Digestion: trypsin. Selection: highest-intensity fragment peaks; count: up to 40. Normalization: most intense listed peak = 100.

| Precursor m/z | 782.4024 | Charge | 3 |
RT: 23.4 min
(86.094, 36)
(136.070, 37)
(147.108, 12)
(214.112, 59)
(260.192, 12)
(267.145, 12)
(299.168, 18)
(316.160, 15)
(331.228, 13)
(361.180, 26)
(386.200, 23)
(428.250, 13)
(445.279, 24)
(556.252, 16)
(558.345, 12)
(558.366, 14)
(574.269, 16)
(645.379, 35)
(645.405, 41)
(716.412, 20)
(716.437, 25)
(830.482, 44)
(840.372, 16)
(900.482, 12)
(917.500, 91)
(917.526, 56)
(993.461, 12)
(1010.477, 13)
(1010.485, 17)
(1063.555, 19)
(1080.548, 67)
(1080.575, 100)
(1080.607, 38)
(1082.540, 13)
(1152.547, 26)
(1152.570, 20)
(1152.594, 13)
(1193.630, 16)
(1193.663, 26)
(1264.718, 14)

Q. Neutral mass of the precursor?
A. Result 2344.185 Da; calc: (m/z − 1.00728) × 3.

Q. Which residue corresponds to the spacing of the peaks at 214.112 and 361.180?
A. Between the peaks lies a gap of 147.068, matching phenylalanine (F), for which the residue mass is 147.068.

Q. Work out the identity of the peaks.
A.
86.094,imm. L/I
147.108,y1
214.112,b2
260.192,y2
299.168,int. LNA
331.228,y3
361.180,b3
386.200,int. NASL
428.250,y4-NH3
445.279,y4
558.366,y5
645.405,y6
716.437,y7
830.482,y8
840.372,b7
900.482,y9-NH3
917.500,y9
993.461,b9-NH3
1010.477,b9
1063.555,y10-NH3
1080.575,y10
1152.547,b11
1193.663,y11
1264.718,y12

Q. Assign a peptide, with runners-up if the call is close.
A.
* VNFFATC(cam)LGAAIYSNASLNAIK: secure, 99%